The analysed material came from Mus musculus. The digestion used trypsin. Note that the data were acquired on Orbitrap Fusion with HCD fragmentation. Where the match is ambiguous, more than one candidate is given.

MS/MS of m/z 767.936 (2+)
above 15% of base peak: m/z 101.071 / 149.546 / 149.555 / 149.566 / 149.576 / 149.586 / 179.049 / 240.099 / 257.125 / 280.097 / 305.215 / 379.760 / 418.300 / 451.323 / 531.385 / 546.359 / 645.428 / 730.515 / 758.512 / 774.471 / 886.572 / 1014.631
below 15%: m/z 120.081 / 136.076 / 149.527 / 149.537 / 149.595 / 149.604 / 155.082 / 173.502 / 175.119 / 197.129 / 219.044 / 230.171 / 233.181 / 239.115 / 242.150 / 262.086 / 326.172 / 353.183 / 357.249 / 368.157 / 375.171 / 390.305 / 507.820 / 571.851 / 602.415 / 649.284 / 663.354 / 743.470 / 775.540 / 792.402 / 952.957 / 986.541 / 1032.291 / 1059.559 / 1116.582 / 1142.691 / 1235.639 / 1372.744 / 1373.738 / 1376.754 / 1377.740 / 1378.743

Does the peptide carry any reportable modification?
Yes, as follows: a TMTpro tag on the N-terminus and carbamidomethylation on C10.

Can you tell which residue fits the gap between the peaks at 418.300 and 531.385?
Between the peaks lies a gap of 113.085, matching leucine or isoleucine (L/I), for which the residue mass is 113.084.

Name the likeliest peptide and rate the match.
(tmtpro)-LLNIQQQLTC(cam), probability 99%

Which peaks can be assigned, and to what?
645.428	b3
758.512	b4
886.572	b5
418.300	b1
280.097	y2
179.049	y1
1014.631	b6
531.385	b2
101.071	imm Q
730.515	a4
305.215	cleaved tag
390.305	a1
1142.691	b7
375.171	y3-H2O
262.086	y2-H2O

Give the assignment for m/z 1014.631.
m/z 1014.631, ion b6, the first 6 residues (LLNIQQ), charge 1+.

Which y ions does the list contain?
y1 and y2.